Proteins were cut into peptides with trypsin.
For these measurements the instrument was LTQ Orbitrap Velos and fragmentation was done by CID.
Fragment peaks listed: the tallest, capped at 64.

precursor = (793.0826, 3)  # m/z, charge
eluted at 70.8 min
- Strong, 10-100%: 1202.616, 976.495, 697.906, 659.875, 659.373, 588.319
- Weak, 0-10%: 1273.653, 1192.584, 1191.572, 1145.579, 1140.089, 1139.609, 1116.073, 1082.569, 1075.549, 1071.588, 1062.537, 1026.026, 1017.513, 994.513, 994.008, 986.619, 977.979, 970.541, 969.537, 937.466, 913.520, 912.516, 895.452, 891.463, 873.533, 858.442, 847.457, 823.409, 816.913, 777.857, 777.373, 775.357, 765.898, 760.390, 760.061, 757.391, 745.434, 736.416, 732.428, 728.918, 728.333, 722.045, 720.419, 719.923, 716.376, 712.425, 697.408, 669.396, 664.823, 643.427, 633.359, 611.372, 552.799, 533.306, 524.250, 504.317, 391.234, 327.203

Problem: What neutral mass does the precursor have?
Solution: Evaluating 3 × (m/z − 1.00728) gives 2376.226 Da.

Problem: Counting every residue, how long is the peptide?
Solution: Peptide length = 21 residues.

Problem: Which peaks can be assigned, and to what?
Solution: y3 (391.234); y4 (504.317); y5 (633.359); y6 (732.428); y7 (847.457); y8 (976.495); y9^2 (552.799); y10^2 (588.319); y15^2 (816.913); y18^2 (1026.026); y19^2 (1082.569); y19^3 (722.045); y20^3 (760.061); b3 (327.203); b6 (745.434); b11 (1202.616); b12 (1273.653); b14^2 (765.898); b15^2 (823.409); b17^2 (937.466); b18^2 (994.008); b20^2 (1116.073); y18-NH3^2 (1017.513); b14-NH3^2 (757.391); y20^3 13C (760.390); b18^2 13C (994.513)

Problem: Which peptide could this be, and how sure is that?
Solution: VNIVYRPSTGDAKEDVELPFK
Conf.: 99%
Not ruled out: none found